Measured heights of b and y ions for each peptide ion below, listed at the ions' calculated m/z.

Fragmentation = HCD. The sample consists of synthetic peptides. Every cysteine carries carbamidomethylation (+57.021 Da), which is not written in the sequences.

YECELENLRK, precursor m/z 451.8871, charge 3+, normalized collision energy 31
  m/z: 147.1128 Int.: 0.110 [y1]
  m/z: 265.6741 Int.: 0.080 [y4^2+]
  m/z: 293.1132 Int.: 0.300 [b2]
  m/z: 303.2139 Int.: 0.160 [y2]
  m/z: 330.1954 Int.: 0.060 [y5^2+]
  m/z: 386.7374 Int.: 0.180 [y6^2+]
  m/z: 416.2980 Int.: 0.190 [y3]
  m/z: 451.2587 Int.: 0.130 [y7^2+]
  m/z: 453.1439 Int.: 0.140 [b3]
  m/z: 530.3409 Int.: 0.840 [y4]
  m/z: 531.2740 Int.: 1.000 [y8^2+]
  m/z: 582.1865 Int.: 0.110 [b4]
  m/z: 595.7953 Int.: 0.470 [y9^2+]
  m/z: 659.3835 Int.: 0.960 [y5]
  m/z: 772.4676 Int.: 0.870 [y6]
  m/z: 901.5101 Int.: 0.430 [y7]
  m/z: 1061.5408 Int.: 0.020 [y8]

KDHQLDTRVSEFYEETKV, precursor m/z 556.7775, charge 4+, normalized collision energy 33
  m/z: 118.0863 Int.: 0.292 [y1]
  m/z: 191.0977 Int.: 0.062 [b3^2+]
  m/z: 244.1292 Int.: 0.062 [b2]
  m/z: 246.1812 Int.: 0.396 [y2]
  m/z: 255.1270 Int.: 0.062 [b4^2+]
  m/z: 311.6690 Int.: 0.042 [b5^2+]
  m/z: 347.2289 Int.: 0.354 [y3]
  m/z: 369.1825 Int.: 0.062 [b6^2+]
  m/z: 381.1881 Int.: 0.187 [b3]
  m/z: 384.6924 Int.: 0.062 [y6^2+]
  m/z: 437.2213 Int.: 0.125 [b11^3+]
  m/z: 476.2715 Int.: 0.250 [y4]
  m/z: 486.2442 Int.: 0.042 [b12^3+]
  m/z: 497.7569 Int.: 0.062 [b8^2+]
  m/z: 509.2467 Int.: 0.083 [b4]
  m/z: 547.2911 Int.: 0.062 [b9^2+]
  m/z: 590.8071 Int.: 0.104 [b10^2+]
  m/z: 605.3141 Int.: 0.479 [y5]
  m/z: 655.3284 Int.: 1.000 [b11^2+]
  m/z: 728.8626 Int.: 0.813 [b12^2+]
  m/z: 737.3577 Int.: 0.125 [b6]
  m/z: 744.3724 Int.: 0.062 [y12^2+]
  m/z: 768.3774 Int.: 0.146 [y6]
  m/z: 801.8859 Int.: 0.104 [y13^2+]
  m/z: 810.3943 Int.: 0.187 [b13^2+]
  m/z: 858.4280 Int.: 0.042 [y14^2+]
  m/z: 874.9156 Int.: 0.104 [b14^2+]
  m/z: 939.4368 Int.: 0.042 [b15^2+]

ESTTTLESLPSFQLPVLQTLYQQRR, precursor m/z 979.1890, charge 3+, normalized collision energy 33
  m/z: 175.1190 Int.: 0.070 [y1]
  m/z: 217.0819 Int.: 0.020 [b2]
  m/z: 318.1296 Int.: 0.010 [b3]
  m/z: 520.2249 Int.: 0.010 [b5]
  m/z: 603.3411 Int.: 0.010 [y9^2+]
  m/z: 633.3090 Int.: 0.010 [b6]
  m/z: 701.4017 Int.: 0.090 [y11^2+]
  m/z: 757.9437 Int.: 0.040 [y12^2+]
  m/z: 821.9730 Int.: 0.020 [y13^2+]
  m/z: 895.5072 Int.: 0.040 [y14^2+]
  m/z: 939.0233 Int.: 0.040 [y15^2+]
  m/z: 987.5496 Int.: 1.000 [y16^2+]
  m/z: 1044.0917 Int.: 0.140 [y17^2+]
  m/z: 1087.6077 Int.: 0.350 [y18^2+]
  m/z: 1152.1289 Int.: 0.320 [y19^2+]
  m/z: 1208.6710 Int.: 0.170 [y20^2+]
  m/z: 1259.1948 Int.: 0.090 [y21^2+]
  m/z: 1309.7186 Int.: 0.020 [y22^2+]
  m/z: 1401.7961 Int.: 0.040 [y11]

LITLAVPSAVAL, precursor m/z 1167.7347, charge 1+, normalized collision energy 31
  m/z: 203.1390 Int.: 0.060 [y2]
  m/z: 227.1754 Int.: 0.060 [b2]
  m/z: 328.2231 Int.: 0.240 [b3]
  m/z: 441.3072 Int.: 0.120 [b4]
  m/z: 512.3442 Int.: 0.530 [b5]
  m/z: 557.3293 Int.: 1.000 [y6]
  m/z: 611.4127 Int.: 0.220 [b6]
  m/z: 656.3978 Int.: 0.110 [y7]
  m/z: 866.5346 Int.: 0.050 [b9]

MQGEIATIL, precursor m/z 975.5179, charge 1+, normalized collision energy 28
  m/z: 245.1860 Int.: 0.050 [y2]
  m/z: 260.1064 Int.: 0.590 [b2]
  m/z: 317.1278 Int.: 0.170 [b3]
  m/z: 346.2336 Int.: 0.030 [y3]
  m/z: 417.2708 Int.: 0.020 [y4]
  m/z: 446.1704 Int.: 1.000 [b4]
  m/z: 530.3548 Int.: 0.040 [y5]
  m/z: 559.2545 Int.: 0.530 [b5]
  m/z: 630.2916 Int.: 0.300 [b6]
  m/z: 731.3392 Int.: 0.400 [b7]
  m/z: 844.4233 Int.: 0.170 [b8]

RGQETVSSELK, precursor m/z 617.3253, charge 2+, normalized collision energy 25
  m/z: 147.1128 Int.: 0.300 [y1]
  m/z: 260.1969 Int.: 0.580 [y2]
  m/z: 336.1772 Int.: 0.020 [b6^2+]
  m/z: 379.6932 Int.: 0.030 [b7^2+]
  m/z: 471.2310 Int.: 0.040 [b4]
  m/z: 476.2715 Int.: 0.030 [y4]
  m/z: 487.7305 Int.: 0.030 [b9^2+]
  m/z: 563.3035 Int.: 0.050 [y5]
  m/z: 572.2787 Int.: 0.030 [b5]
  m/z: 671.3471 Int.: 0.100 [b6]
  m/z: 758.3792 Int.: 0.080 [b7]
  m/z: 763.4196 Int.: 0.020 [y7]
  m/z: 845.4112 Int.: 0.080 [b8]
  m/z: 974.4537 Int.: 1.000 [b9]
  m/z: 1077.5422 Int.: 0.040 [y10]
  m/z: 1087.5378 Int.: 0.460 [b10]

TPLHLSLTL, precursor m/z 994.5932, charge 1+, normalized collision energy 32
  m/z: 199.1077 Int.: 0.040 [b2]
  m/z: 233.1496 Int.: 0.030 [y2]
  m/z: 312.1918 Int.: 0.060 [b3]
  m/z: 346.2336 Int.: 0.010 [y3]
  m/z: 449.2507 Int.: 1.000 [b4]
  m/z: 546.3497 Int.: 0.040 [y5]
  m/z: 562.3348 Int.: 0.760 [b5]
  m/z: 649.3668 Int.: 0.470 [b6]
  m/z: 683.4086 Int.: 0.460 [y6]
  m/z: 762.4509 Int.: 0.270 [b7]
  m/z: 796.4927 Int.: 0.050 [y7]
  m/z: 863.4985 Int.: 0.180 [b8]
  m/z: 893.5455 Int.: 0.080 [y8]